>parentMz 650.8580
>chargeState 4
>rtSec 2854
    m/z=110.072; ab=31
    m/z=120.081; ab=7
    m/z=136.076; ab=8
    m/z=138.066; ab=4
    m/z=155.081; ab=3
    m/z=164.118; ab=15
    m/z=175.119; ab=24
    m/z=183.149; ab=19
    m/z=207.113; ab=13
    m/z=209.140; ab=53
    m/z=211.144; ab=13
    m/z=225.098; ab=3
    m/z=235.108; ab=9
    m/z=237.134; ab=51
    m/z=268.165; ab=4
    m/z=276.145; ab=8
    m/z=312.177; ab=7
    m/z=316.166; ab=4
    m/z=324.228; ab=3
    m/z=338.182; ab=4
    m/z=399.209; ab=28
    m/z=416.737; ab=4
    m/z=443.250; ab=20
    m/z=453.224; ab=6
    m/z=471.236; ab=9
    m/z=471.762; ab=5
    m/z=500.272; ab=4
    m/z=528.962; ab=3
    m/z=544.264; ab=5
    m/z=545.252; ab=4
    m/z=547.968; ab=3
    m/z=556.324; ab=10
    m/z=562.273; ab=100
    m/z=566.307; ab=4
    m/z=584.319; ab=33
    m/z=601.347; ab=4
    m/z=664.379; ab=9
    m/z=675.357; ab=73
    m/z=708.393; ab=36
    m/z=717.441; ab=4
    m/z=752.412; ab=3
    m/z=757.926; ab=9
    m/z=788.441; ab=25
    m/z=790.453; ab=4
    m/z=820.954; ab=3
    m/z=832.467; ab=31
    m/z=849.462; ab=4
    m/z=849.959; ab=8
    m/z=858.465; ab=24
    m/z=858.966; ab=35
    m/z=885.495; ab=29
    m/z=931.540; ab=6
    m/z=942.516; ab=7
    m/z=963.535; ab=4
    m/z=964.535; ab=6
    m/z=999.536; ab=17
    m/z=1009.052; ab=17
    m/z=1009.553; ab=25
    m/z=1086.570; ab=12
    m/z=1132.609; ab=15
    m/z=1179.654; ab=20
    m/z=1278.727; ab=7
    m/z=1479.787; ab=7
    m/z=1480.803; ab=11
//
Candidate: HVSFLPAPRPVVN(deam)VSGGPLLYSHR
ID confidence: 0.99
Modifications: deamidation on N13; Molecular formula: C120H186N34O31; Protein match: Carbonic anhydrase-related protein 11 (CA11, O75493); Taxon: Homo sapiens
Fragment annotation: imm. H at 110.072; imm. F at 120.081; imm. Y at 136.076; internal-GP at 155.081; y1 at 175.119; internal-LP-CO at 183.149; internal-SF-CO at 207.113; a2 at 209.140; internal-LP at 211.144; internal-SH at 225.098; internal-SF at 235.108; b2 at 237.134; internal-GPL at 268.165; y2 at 312.177; internal-PLL at 324.228; y5 2+ at 338.182; y3 at 399.209; y7 2+ at 443.250; b4-H2O at 453.224; b4 at 471.236; y8 2+ at 471.762; y9 2+ at 500.272; y4-H2O at 544.264; y4-NH3 at 545.252; a5 at 556.324; y4 at 562.273; b5-H2O at 566.307; b5 at 584.319; b11 2+ at 601.347; internal-PRPVVN(deam) at 664.379; y5 at 675.357; b13 2+ at 708.393; b7 at 752.412; b14 2+ at 757.926; y6 at 788.441; b16-H2O 2+ at 820.954; b8 at 849.462; b17-NH3 2+ at 849.959; b17 2+ at 858.465; b17 2+ isotope at 858.966; y7 at 885.495; y8 at 942.516; b19 2+ at 963.535; y9 at 999.536; y19 2+ at 1009.052; y19 2+ isotope at 1009.553; y10 at 1086.570; y14-H2O at 1480.803

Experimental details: In terms of species, the sample is from Homo sapiens. Cleavage enzyme: trypsin. Fragmentation: HCD.